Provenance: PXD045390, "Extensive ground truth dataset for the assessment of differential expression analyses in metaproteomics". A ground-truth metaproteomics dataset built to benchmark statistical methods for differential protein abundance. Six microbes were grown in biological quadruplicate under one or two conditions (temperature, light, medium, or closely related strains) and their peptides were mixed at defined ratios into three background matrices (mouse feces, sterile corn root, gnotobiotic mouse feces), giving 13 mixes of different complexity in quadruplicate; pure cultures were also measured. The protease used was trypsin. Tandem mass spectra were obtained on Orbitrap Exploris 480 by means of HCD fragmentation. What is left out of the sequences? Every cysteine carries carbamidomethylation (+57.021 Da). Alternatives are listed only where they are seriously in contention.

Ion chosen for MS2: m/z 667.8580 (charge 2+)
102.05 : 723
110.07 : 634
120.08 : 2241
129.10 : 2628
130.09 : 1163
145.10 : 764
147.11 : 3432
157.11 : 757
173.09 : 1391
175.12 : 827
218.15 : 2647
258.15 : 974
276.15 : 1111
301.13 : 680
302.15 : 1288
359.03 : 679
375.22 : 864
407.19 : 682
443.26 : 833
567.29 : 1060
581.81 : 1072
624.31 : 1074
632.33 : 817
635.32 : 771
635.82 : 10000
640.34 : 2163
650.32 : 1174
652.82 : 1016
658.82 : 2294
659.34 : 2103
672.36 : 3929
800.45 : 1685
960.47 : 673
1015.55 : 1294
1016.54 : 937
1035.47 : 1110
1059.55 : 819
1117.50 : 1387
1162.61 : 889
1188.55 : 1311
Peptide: ATFSQKPAEVEK
Certainty: probable, 90%
PTMs: none | Chemical formula: C59H95N15O20 | Share of listed intensity explained: 49% | Bond coverage: 9 of 11
Ion assignments:
102.05 : 723 [imm. E]
110.07 : 634 [?]
120.08 : 2241 [imm. F]
129.10 : 2628 [y1-H2O+]
130.09 : 1163 [y1-NH3+]
145.10 : 764 [a2+]
147.11 : 3432 [y1+]
157.11 : 757 [?]
173.09 : 1391 [b2+]
175.12 : 827 [?]
218.15 : 2647 [?]
258.15 : 974 [y2-H2O+]
276.15 : 1111 [y2+]
301.13 : 680 [?]
302.15 : 1288 [b3-H2O+]
359.03 : 679 [?]
375.22 : 864 [y3+]
407.19 : 682 [b4+]
443.26 : 833 [?]
567.29 : 1060 [?]
581.81 : 1072 [y10++]
624.31 : 1074 [?]
632.33 : 817 [y11++]
635.32 : 771 [?]
635.82 : 10000 [?]
640.34 : 2163 [?]
650.32 : 1174 [?]
652.82 : 1016 [?]
658.82 : 2294 [?]
659.34 : 2103 [precursor-NH3++]
672.36 : 3929 [y6+]
800.45 : 1685 [y7+]
960.47 : 673 [b9+]
1015.55 : 1294 [y9+]
1016.54 : 937 [?]
1035.47 : 1110 [?]
1059.55 : 819 [b10+]
1117.50 : 1387 [?]
1162.61 : 889 [y10+]
1188.55 : 1311 [?]